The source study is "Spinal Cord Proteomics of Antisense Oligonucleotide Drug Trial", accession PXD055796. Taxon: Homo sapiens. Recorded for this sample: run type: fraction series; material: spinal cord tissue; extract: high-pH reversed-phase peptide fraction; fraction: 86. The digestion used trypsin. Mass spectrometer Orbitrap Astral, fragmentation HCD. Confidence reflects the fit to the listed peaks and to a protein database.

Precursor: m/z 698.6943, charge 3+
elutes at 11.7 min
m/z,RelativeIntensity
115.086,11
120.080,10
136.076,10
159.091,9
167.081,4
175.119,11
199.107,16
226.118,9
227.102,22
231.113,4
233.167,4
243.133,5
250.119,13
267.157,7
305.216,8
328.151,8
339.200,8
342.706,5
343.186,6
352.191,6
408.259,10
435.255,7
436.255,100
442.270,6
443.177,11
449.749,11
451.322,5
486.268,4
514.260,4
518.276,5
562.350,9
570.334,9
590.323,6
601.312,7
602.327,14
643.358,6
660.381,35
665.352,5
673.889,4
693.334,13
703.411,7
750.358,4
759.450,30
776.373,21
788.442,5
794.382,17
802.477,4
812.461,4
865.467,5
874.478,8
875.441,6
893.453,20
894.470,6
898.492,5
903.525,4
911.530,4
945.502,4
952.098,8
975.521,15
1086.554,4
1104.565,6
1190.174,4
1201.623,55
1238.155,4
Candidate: (tmtpro)-MPC(cam)TVPETDVPQLFR (0.99)
Intensity explained: 67%
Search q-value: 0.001
Protein's organism: Homo sapiens
Neutral mass: 2093.061 Da
Fragment ions: imm(F) = 120.080 | y1 = 175.119 | internal PE-CO = 199.107 | internal PQ = 226.118 | internal PE = 227.102 | tag ion = 305.216 | internal PET = 328.151 | internal PQL = 339.200 | a1 = 408.259 | b1 = 436.255 | internal PETD = 443.177 | internal PQLF = 486.268 | y10++ = 601.312 | y5-NH3 = 643.358 | y5 = 660.381 | a3 = 665.352 | b3 = 693.334 | y6 = 759.450 | b4-H2O = 776.373 | b4 = 794.382 | y7 = 874.478 | b5-H2O = 875.441 | b5 = 893.453 | y8 = 975.521 | y9-H2O = 1086.554 | y9 = 1104.565 | y10 = 1201.623